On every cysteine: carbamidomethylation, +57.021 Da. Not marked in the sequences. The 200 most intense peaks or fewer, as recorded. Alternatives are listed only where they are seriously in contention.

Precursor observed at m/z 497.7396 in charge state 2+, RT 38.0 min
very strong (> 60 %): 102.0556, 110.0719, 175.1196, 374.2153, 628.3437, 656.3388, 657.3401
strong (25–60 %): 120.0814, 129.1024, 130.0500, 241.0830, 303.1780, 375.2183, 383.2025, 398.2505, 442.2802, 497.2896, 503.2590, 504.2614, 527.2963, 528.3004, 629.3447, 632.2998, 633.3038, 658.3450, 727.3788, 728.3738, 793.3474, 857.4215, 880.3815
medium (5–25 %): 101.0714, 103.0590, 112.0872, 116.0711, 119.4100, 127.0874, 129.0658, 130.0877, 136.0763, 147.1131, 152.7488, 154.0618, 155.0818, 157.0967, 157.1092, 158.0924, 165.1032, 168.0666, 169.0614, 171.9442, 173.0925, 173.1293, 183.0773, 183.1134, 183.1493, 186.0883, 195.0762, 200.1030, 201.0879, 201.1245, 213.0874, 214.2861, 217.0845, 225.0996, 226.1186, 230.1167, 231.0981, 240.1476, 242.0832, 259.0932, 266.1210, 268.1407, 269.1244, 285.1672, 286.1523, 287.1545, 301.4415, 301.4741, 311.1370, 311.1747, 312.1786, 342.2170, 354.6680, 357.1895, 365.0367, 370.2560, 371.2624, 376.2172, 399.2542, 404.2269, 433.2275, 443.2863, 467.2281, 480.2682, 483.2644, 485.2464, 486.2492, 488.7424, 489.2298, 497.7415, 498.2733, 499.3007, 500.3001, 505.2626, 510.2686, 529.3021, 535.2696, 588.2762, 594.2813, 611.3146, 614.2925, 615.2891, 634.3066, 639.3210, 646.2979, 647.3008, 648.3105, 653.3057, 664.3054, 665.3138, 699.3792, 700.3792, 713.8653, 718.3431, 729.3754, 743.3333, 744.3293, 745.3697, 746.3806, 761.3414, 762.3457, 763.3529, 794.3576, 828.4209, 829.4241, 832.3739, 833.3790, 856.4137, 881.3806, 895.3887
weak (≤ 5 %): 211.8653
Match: HQPEEAQR (98%)
Formula: C40H63N15O15; Precursor error: +1.8 ppm; Explained intensity: 30%; Backbone bonds with an ion: 7 of 7; Measured neutral mass: 993.465 Da; Residues the ladder does not order: none
Explained peaks:
* 175.1196 = y_1
* 303.1780 = y_2
* 374.2153 = y_3
* 503.2590 = y_4
* 632.2998 = y_5
* 857.4215 = y_7
* 266.1210 = b_2
* 311.1370 = b_5²⁺
* 157.1092 = y_1-H2O
* 158.0924 = y_1-NH3
* 285.1672 = y_2-H2O
* 286.1523 = y_2-NH3
* 357.1895 = y_3-NH3
* 485.2464 = y_4-H2O
* 614.2925 = y_5-H2O
* 489.2298 = p-NH3²⁺
* 497.7415 = p²⁺
* 101.0714 = immonium Q
* 102.0556 = immonium E
* 110.0719 = immonium H
* 112.0872 = immonium R-NH3
* 103.0590 = immonium E M+1
* 287.1545 = y_2-NH3 M+1
* 375.2183 = y_3 M+1
* 504.2614 = y_4 M+1
* 505.2626 = y_4 M+2
* 633.3038 = y_5 M+1
* 634.3066 = y_5 M+2

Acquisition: Sample species: Sus scrofa domesticus. Proteins were cut into peptides with trypsin. Instrument: Q Exactive HF, HCD.